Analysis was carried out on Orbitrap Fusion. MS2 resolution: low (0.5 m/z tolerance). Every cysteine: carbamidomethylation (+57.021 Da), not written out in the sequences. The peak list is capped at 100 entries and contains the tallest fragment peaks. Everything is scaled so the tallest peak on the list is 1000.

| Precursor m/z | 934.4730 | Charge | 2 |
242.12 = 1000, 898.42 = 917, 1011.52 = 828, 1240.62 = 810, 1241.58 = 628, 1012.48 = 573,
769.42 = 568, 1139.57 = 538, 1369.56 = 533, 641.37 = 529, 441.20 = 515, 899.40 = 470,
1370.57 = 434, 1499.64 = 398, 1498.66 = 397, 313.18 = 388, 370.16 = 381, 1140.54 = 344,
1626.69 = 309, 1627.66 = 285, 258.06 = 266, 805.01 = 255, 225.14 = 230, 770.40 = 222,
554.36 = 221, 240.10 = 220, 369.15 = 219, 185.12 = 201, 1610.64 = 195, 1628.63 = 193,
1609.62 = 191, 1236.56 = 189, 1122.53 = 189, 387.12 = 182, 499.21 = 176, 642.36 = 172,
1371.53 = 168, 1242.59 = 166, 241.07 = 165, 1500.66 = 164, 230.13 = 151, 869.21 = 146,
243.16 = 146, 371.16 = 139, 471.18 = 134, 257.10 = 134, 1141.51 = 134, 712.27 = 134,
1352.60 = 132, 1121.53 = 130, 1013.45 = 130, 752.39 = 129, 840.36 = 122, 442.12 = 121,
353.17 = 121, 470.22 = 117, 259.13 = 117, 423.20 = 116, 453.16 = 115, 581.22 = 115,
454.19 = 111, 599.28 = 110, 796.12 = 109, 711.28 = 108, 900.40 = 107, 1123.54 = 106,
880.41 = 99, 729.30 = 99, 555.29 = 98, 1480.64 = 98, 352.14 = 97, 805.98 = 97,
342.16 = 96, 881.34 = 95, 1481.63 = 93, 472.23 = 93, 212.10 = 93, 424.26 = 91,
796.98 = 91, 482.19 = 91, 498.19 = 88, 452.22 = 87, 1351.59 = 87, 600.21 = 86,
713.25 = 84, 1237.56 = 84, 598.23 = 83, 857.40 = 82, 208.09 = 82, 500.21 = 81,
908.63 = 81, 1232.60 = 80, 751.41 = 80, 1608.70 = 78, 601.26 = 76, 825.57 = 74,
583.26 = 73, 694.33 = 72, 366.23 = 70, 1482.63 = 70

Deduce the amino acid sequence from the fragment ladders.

Taking the precursor at m/z 934.4730 with its charge of 2+, we get a neutral mass of 1866.931 Da.

y ladder (C-terminus first), start = water + proton (19.018):
y ion 185.12: +166.10 = unidentified residues
y ion 313.18: +128.06 = a mass that would fit K/Q, or A + G
y ion 441.20: +128.02 = K/Q
y ion 554.36: +113.16 = L/I
y ion 641.37: +87.01 = S
y ion 769.42: +128.05 = K/Q
y ion 898.42: +129.00 = E
y ion 1011.52: +113.10 = L/I
y ion 1139.57: +128.05 = K/Q
y ion 1240.62: +101.05 = T
y ion 1369.56: +128.94 = E
y ion 1498.66: +129.10 = E
y ion 1626.69: +128.03 = K/Q
Mass difference, last y ion to MH+: 241.25 = a mass that would fit K/Q + L/I

b series | from N-terminus | start H+ (1.007):
b ion 370.16: +369.15 = unidentified residues
b ion 499.21: +129.05 = E
b ion 729.30: +230.09 = a mass that would fit D + D, or E + T, or M + V
b ion 857.40: +128.10 = K/Q

Partial sequence: (241.25 Da)(K/Q)EET(K/Q)LE(K/Q)SL(K/Q)(128.06 Da)(166.10 Da). Any L could be I.

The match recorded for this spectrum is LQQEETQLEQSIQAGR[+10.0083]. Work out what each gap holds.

The gap of 241.25 is LQ, calculated 241.143.
The gap of 128.06 is AG, calculated 128.059.
The gap of 166.10 is R[+10.0083], calculated 166.109.
Whole peptide: calculated 1866.931 Da, measured 1866.931.

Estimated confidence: very strong
Peak labels: 242.12 is y2 or b2; 898.42 is y8; 1011.52 is y9; 1240.62 is y11; 1241.58 is y11 isotope; 1012.48 is y9 isotope; 769.42 is y7; 1139.57 is y10; 1369.56 is y12; 641.37 is y6; 441.20 is y4; 899.40 is y8 isotope; 1370.57 is y12 isotope; 1499.64 is y13 isotope; 1498.66 is y13; 313.18 is y3; 370.16 is b3; 1140.54 is y10 isotope; 1626.69 is y14; 1627.66 is y14 isotope; 225.14 is b2-NH3 or y2-NH3; 770.40 is y7 isotope; 554.36 is y5; 185.12 is y1; 1122.53 is y10-NH3; 499.21 is b4; 642.36 is y6 isotope; 471.18 is a4; 712.27 is b6-NH3; 1352.60 is y12-NH3; 1121.53 is y10-H2O; 752.39 is y7-NH3; 840.36 is b7-NH3; 442.12 is y4 isotope; 353.17 is b3-NH3; 423.20 is y4-H2O; 711.28 is b6-H2O; 1123.54 is y10-NH3 isotope; 880.41 is y8-H2O; 729.30 is b6; 555.29 is y5 isotope; 352.14 is b3-H2O; 342.16 is a3; 482.19 is b4-NH3; 857.40 is b7; 751.41 is y7-H2O